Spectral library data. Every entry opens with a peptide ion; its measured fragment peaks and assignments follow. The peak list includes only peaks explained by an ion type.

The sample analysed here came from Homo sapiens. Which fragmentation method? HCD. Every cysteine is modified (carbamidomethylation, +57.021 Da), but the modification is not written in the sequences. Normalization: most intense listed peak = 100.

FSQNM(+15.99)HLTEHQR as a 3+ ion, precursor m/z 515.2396
110.07; 8 <imm. H>
120.08; 100 <imm. F>
175.12; 11 <y1>
207.11; 23 <a2>
216.10; 7 <internal-SQ>
235.11; 6 <b2>
251.15; 5 <internal-HL>
303.18; 10 <y2>
330.14; 3 <internal-SQN>
440.24; 24 <y3>
460.74; 9 <y7++>
502.26; 4 <y8-CH4SO++>
534.26; 4 <y8++>
551.27; 4 <y4-H2O>
559.28; 9 <y9-CH4SO++>
569.28; 14 <y4>
591.28; 6 <y9++>
646.30; 6 <y10-H2O++>
646.80; 11 <y10-NH3++>
653.30; 4 <y5-NH3>
666.83; 19 <y11-CH4SO++>
670.33; 44 <y5>
689.82; 3 <y11-H2O++>
698.82; 12 <y11++>
765.40; 3 <y6-H2O>
783.41; 26 <y6>
920.47; 16 <y7>
1003.51; 4 <y8-CH4SO>
Assignment confidence: high

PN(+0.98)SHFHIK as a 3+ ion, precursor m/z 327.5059
110.07; 100 <imm. H>
120.08; 61 <imm. F>
129.10; 94 <y1-H2O>
130.09; 75 <y1-NH3>
147.11; 82 <y1>
213.09; 27 <b2>
219.09; 15 <b4++>
223.16; 30 <internal-HI-CO>
225.10; 25 <internal-SH>
251.15; 35 <internal-HI>
257.14; 17 <internal-HF-CO>
260.20; 48 <y2>
272.67; 15 <y4++>
285.14; 65 <internal-HF>
322.12; 15 <internal-N(+0.98)SH-H2O>
340.13; 22 <internal-N(+0.98)SH>
341.20; 48 <y5++>
361.16; 39 <b6++>
372.17; 13 <internal-SHF>
384.71; 46 <y6++>
397.26; 39 <y3>
398.22; 25 <internal-FHI>
419.17; 13 <b4-H2O>
433.22; 22 <y7-H2O++>
433.72; 23 <y7-NH3++>
437.18; 39 <b4>
442.23; 88 <y7++>
487.20; 24 <internal-N(+0.98)SHF>
509.23; 16 <internal-SHFH>
544.33; 55 <y4>
584.25; 22 <b5>
721.31; 25 <b6>
Assignment confidence: high

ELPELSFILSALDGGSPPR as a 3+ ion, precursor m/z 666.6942
120.08; 7 <imm. F>
175.12; 10 <y1>
215.14; 39 <a2>
225.13; 6 <b2-H2O>
227.10; 21 <internal-PE>
243.14; 13 <b2>
340.19; 24 <b3>
352.20; 15 <y3-NH3>
369.23; 44 <y3>
387.19; 6 <internal-SALD>
427.22; 7 <internal-PELS>
451.22; 6 <b4-H2O>
456.26; 14 <y4>
513.28; 22 <y5>
564.31; 7 <b5-H2O>
570.30; 94 <y6>
574.29; 12 <internal-PELSF>
685.33; 100 <y7>
687.38; 23 <internal-PELSFI>
780.40; 11 <y8-H2O>
798.42; 46 <y8>
816.42; 10 <b7>
869.46; 21 <y9>
911.49; 6 <b8-H2O>
929.51; 14 <b8>
938.47; 6 <y10-H2O>
956.49; 28 <y10>
1069.57; 12 <y11>
Assignment confidence: high

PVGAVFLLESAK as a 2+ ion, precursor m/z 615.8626
120.08; 14 <imm. F>
129.10; 14 <y1-H2O>
147.11; 10 <y1>
169.14; 100 <a2>
197.13; 34 <b2>
201.13; 8 <y2-NH3>
217.08; 8 <internal-ES>
228.14; 8 <internal-VGA>
254.15; 19 <b3>
297.19; 11 <a4>
305.19; 11 <y3>
325.19; 25 <b4>
396.27; 7 <a5>
424.26; 9 <b5>
434.23; 11 <y4>
547.31; 14 <y5>
571.33; 7 <b6>
660.40; 11 <y6>
807.47; 33 <y7>
906.54; 19 <y8>
977.58; 8 <y9>
1034.60; 88 <y10>
1133.67; 21 <y11>
Assignment confidence: high

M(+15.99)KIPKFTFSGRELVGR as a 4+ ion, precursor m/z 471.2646
120.08; 100 <imm. F>
175.12; 26 <y1>
212.14; 17 <b2-CH4SO>
226.15; 37 <internal-PK>
276.14; 15 <b2>
325.22; 10 <b3-CH4SO>
356.71; 7 <y6-NH3++>
389.22; 25 <b3>
437.25; 34 <y8++>
498.61; 15 <y13+++>
510.78; 62 <y9++>
561.30; 91 <y10++>
625.83; 11 <y11-H2O++>
634.84; 68 <y11++>
698.88; 12 <y12++>
712.41; 10 <y6-NH3>
747.41; 22 <y13++>
Assignment confidence: high